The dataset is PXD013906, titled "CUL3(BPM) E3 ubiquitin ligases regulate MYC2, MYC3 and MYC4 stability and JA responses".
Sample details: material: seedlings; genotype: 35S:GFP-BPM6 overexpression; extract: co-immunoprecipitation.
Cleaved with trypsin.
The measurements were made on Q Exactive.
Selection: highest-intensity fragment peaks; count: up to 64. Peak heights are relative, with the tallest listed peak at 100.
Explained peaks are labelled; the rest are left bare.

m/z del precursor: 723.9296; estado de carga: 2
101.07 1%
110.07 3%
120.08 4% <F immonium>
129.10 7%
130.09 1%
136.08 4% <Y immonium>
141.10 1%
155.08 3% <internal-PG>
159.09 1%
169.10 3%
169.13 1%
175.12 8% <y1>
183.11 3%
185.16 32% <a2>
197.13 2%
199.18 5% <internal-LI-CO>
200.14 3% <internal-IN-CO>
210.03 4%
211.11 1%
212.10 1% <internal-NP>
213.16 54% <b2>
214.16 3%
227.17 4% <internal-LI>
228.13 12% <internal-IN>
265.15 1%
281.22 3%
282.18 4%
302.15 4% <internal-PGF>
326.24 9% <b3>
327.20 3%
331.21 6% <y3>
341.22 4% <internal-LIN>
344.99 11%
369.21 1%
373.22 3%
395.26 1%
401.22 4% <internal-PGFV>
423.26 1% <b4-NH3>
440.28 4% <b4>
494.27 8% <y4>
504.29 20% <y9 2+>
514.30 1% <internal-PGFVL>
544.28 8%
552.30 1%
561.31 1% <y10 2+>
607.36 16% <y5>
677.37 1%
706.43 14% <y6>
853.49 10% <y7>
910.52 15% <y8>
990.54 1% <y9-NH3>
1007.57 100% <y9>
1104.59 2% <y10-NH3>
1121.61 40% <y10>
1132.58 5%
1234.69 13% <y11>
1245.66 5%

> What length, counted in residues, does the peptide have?
Residue count: 13.

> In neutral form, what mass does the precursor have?
Computed: 1445.845 Da. Method: (m/z − 1.00728) × 2.

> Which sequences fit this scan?
VLINPGFVLYGVR
Confidence: 0.99

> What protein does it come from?
tRNA(adenine(34)) deaminase, chloroplastic (TADA, Q9S7I0), residues 69 to 81; the same sequence is also encoded elsewhere (other genes: 3).

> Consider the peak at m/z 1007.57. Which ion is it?
m/z 1007.57 is assigned as y9, that is, the last 9 residues (PGFVLYGVR), charge 1+.

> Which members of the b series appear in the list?
b2, b3 and b4.

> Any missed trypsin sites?
No missed sites.